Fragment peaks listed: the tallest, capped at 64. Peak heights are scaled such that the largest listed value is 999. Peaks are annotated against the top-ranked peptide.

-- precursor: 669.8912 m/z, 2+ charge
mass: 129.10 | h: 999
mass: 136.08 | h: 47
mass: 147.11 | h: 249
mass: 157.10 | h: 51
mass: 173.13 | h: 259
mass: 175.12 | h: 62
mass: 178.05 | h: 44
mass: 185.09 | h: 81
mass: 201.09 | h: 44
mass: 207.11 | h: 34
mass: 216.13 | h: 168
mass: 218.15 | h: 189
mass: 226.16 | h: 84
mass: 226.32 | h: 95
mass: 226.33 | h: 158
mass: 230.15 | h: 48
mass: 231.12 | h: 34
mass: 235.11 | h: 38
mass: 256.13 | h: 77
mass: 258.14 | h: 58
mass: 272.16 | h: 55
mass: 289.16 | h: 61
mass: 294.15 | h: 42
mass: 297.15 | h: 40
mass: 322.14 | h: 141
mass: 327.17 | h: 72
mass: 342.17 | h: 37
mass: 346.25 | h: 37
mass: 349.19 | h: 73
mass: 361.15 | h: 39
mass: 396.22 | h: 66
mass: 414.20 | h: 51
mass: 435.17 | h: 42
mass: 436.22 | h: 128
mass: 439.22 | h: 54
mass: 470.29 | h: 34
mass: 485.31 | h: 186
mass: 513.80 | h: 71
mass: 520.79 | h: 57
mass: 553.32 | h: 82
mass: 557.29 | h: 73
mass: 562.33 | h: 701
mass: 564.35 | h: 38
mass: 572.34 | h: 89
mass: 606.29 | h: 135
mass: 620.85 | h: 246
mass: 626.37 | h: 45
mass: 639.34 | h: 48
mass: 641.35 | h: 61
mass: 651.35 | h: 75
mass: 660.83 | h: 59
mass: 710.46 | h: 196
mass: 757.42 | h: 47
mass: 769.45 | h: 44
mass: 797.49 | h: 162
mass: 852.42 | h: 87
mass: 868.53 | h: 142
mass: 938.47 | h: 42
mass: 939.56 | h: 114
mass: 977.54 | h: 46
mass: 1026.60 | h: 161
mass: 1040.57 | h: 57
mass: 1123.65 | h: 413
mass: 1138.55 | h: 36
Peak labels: y1 147.11, y5 485.31, y7 710.46, y8 797.49, y9 868.53, y10 939.56, y10++ 470.29, y11 1026.60, y11++ 513.80, y12 1123.65, y12++ 562.33, y13++ 626.37, b2 216.13, y1-H2O 129.10, y12-H2O++ 553.32, internal-PSA 256.13, internal-PSAA 327.17, internal-PSAAS 414.20, internal-PKPGAL 564.35
Potential peptides:
* SKPSAASPKPGALK | 98%
Modifications: none
Elemental formula: C59H103N17O18
Calculated mass: 1337.7667 Da
Precursor mass error: +0.9 ppm
Matched intensity: 54%
Protein match: Microtubule-associated protein 1B (Map1b, P15205)
Residues: 2258-2271
Protein's organism: Rattus norvegicus
Observed mass: 1337.768 Da
Order not shown by the fragments: P8-K9, P10-L13

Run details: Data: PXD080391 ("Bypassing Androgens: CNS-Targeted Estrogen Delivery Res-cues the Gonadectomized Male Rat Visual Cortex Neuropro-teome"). The sample was obtained from Rattus norvegicus. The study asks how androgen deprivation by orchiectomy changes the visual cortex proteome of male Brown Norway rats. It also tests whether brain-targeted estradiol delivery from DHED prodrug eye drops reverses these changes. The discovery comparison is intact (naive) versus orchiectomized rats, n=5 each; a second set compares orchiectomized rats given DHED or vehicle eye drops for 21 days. Sample conditions: strain: Brown Norway; material: visual cortex. Digestion: trypsin. The instrument was Orbitrap Exploris 480.